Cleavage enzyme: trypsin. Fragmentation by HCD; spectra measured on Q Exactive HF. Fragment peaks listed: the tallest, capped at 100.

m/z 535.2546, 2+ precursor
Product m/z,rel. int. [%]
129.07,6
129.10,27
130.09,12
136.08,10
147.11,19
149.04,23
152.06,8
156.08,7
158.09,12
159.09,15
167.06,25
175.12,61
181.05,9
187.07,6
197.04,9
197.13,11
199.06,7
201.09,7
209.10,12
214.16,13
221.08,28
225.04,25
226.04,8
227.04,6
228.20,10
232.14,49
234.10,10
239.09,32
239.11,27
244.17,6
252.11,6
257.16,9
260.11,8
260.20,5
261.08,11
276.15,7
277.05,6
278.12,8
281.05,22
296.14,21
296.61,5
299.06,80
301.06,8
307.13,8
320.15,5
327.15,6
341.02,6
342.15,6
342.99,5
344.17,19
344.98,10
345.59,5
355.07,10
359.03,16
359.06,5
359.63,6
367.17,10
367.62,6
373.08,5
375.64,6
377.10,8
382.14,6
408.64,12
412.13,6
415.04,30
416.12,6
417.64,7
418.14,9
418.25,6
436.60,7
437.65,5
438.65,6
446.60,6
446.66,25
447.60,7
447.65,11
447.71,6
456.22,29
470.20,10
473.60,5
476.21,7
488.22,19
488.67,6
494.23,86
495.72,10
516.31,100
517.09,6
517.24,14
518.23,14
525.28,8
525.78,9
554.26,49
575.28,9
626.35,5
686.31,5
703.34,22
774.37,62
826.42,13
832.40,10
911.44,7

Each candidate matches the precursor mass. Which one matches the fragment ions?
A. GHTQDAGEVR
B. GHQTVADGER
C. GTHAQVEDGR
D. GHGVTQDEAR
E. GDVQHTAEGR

Candidate C: GTHAQVEDGR. b and y ions that find a matching peak: 3 for A, 2 for B, 10 for C, 2 for D and 2 for E.

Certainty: almost certain, 99%
Peak annotations: 175.12 y1, 232.14 y2, 476.21 y4, 575.28 y5, 703.34 y6, 774.37 y7, 911.44 y8, 456.22 y8²⁺, 296.14 b3, 367.17 b4, 158.09 y1-NH3, 686.31 y6-NH3, 447.71 y8-NH3²⁺, 278.12 b3-H2O